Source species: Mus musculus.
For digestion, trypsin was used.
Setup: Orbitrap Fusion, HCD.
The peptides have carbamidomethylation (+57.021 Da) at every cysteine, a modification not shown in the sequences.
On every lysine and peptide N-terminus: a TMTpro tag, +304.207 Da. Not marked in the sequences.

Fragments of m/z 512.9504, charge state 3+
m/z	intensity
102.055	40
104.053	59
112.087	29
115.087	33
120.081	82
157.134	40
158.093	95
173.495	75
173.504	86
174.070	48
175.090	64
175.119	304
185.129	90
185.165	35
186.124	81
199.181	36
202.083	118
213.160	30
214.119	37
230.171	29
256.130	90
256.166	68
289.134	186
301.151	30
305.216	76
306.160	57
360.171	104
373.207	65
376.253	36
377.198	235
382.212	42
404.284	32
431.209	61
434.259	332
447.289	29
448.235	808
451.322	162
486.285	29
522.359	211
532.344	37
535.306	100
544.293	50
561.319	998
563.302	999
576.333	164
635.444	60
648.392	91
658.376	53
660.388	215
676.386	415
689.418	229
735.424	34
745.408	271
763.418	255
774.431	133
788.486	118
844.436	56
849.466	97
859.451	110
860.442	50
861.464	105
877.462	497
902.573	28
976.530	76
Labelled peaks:
immonium E	102.055
immonium M	104.053
immonium R-NH3	112.087
int LA-CO	157.134
y1-NH3	158.093
y1	175.119
int LA	185.129
int VL-CO	185.165
int NV-CO	186.124
int SN	202.083
int VL	213.160
int NV	214.119
int LAA	256.166
y2-NH3	289.134
int SNV	301.151
tag ion	305.216
y2	306.160
y3-NH3	360.171
y3	377.198
y4-NH3	431.209
b1	434.259
y4	448.235
a2	535.306
y5-NH3	544.293
y5	561.319
b2	563.302
a3	648.392
b3-H2O	658.376
y6	660.388
b3	676.386
a4	735.424
b4-H2O	745.408
b4	763.418
y7	774.431
y8-NH3	844.436
a5	849.466
b5-H2O	859.451
b5-NH3	860.442
y8	861.464
b5	877.462
b6	976.530
Possible sequences:
#1 EELSNVLAAMR - 99%
PTMs: only the fixed ones
Chemical formula: C59[13C]7H114N16[15N]2O21S
Monoisotopic mass: 1535.8302 Da
Error: -0.6 ppm
Share of listed intensity explained: 81%
Species: Mus musculus
Observed mass: 1535.829 Da